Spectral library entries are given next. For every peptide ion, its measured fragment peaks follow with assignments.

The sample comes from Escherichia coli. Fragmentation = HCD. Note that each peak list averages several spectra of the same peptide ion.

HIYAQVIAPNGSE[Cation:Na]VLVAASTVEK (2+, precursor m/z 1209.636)
223.156:9999 a2+
251.150:8686 b2+
1522.772:8593 y15+
712.378:7626 b6+
1706.848:6467
1593.814:5597 y16+
613.311:5203 b5+
896.497:4774 b8+
825.463:4725 b7+
396.203:4331 b3-H2O+
1707.884:3471
414.214:2950 b3+
485.251:2722 b4+
807.919:2450 b15++
563.304:2247 y5+
2168.123:2227 y21+
1084.570:2188 y21++
892.969:2087 b17++
1805.924:2036
1200.638:1996 precursor-H2O++
1201.123:1836 precursor-NH3++
1806.957:1806
2005.067:1516 y20+
857.454:1437 b16++
684.383:1414 a6+
1014.021:1382 b20-NH3++
928.491:1362 b18++
751.376:1266 b14++
1063.567:1222
276.155:1204 y2+
258.144:1171 y2-H2O+
476.268:1118 y4+
1004.516:1112
242.150:1107 int(VAA)
634.340:1015 y6+
375.223:1009 y3+
178.134:984
462.236:959 int(YAQV)
1013.531:912 b20-H2O++
171.113:901 int(VA)
1394.692:859
1136.584:856 b22++
585.312:831 a5+
1192.596:793
363.167:730 int(YAQ)
727.366:679
502.282:672
1855.997:670
868.501:644 a8+
272.163:543
893.989:521
Confidence: 99%

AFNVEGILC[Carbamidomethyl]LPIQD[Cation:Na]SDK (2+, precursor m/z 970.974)
191.118:9999 a2+
120.081:9232 Imm-F
333.155:9193 b3+
219.113:9135 b2+
1380.682:5126 y12+
1509.724:4721 y13+
147.113:4379 y1+
186.124:4267 int(NV-CO)
129.102:3852 y1-H2O+
262.119:3674 int(FN)
1381.668:3457 y12+ 13C
1210.574:3361 y10+
1321.698:2868
175.119:2827
824.377:2783 y7+
349.172:2710 y3+
1111.557:2676
130.087:2668 y1-NH3+
1097.492:2248 y9+
213.160:2165
156.077:2141
214.119:2093 int(NV)
185.165:2052
110.071:2001
226.119:1877
1363.636:1831
183.149:1811
262.141:1811 y2+
464.200:1684
136.076:1623
1592.783:1527 b14+
101.071:1523 Imm-Q
251.122:1472
1032.517:1462
1491.716:1434 y13-H2O+
1161.565:1422
1252.590:1416
1608.800:1316 y14+
1323.674:1313 y11+
1234.577:1297
197.128:1291
404.230:1277 a4+
1722.853:1269 y15+
286.141:1252 int(VEG)
937.466:1230 y8+
802.396:1223
187.072:1143 int(EG)
169.098:1137
432.225:1124 b4+
201.124:1119 int(VE-CO)
325.187:1117
1082.486:1114
575.232:1086
229.118:1062 int(VE)
696.284:1023
227.176:1003 int(IL)
300.156:993 int(EGI)
218.150:969
1449.764:967
357.179:951
935.467:948 y16++
199.181:944 int(IL-CO)
169.134:940
592.258:908
343.162:898 int(NVE)
244.093:892
1520.797:886
614.241:883 y5+
1139.560:857
171.113:835 int(GI)
1064.483:821
245.130:820
1026.482:801
173.129:799
217.134:799
240.135:790
185.129:784
1362.674:784 y12-H2O+
316.166:778
454.232:761
228.135:757
574.250:745
200.140:741
862.416:738
143.118:729 int(GI-CO)
1374.678:723
102.055:714 Imm-E
555.254:700
725.359:696
400.184:676 int(NVEG)
290.115:676
361.188:660 int(FNV)
183.113:655
215.139:655
583.250:649
244.129:633 y2-H2O+
216.098:631
141.102:629
159.077:627 int(EG-CO)
254.150:626
Confidence: 99%